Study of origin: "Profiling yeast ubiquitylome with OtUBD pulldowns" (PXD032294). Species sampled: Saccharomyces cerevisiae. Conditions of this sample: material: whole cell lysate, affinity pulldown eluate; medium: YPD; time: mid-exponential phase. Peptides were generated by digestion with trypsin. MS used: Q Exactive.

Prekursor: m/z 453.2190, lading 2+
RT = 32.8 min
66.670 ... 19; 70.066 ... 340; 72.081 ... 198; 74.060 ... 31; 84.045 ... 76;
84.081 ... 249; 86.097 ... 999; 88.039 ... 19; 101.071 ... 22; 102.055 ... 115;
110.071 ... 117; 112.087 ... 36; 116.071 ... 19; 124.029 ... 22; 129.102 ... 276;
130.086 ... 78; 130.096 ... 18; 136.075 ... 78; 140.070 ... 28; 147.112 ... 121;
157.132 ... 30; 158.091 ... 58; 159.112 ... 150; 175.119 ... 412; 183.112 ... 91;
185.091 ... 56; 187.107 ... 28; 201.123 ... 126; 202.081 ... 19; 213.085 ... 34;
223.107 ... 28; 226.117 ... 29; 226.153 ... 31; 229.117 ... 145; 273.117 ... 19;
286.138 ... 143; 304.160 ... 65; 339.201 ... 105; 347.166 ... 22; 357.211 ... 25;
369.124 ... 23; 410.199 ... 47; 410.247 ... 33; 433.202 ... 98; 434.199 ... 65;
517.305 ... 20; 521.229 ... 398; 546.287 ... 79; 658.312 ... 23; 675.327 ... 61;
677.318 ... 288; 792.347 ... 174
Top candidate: LDGVSSGDR 99%
Modifications: none; Molecular formula: C35H60N12O16; Bond coverage: 7 of 8; Precursor neutral mass: 904.423 Da
Matched peaks: 86.097 [immonium L/I] | 175.119 [y1] | 521.229 [y5] | 677.318 [y7] | 72.081 [immonium V] | 792.347 [y8] | 159.112 [int VS-CO] | 229.117 [b2] | 286.138 [b3] | 201.123 [a2] | 434.199 [y4] | 158.091 [y1-NH3] | 112.087 [immonium R-NH3] | 187.107 [int VS] | 347.166 [y3] | 273.117 [y2-NH3] | 88.039 [immonium D]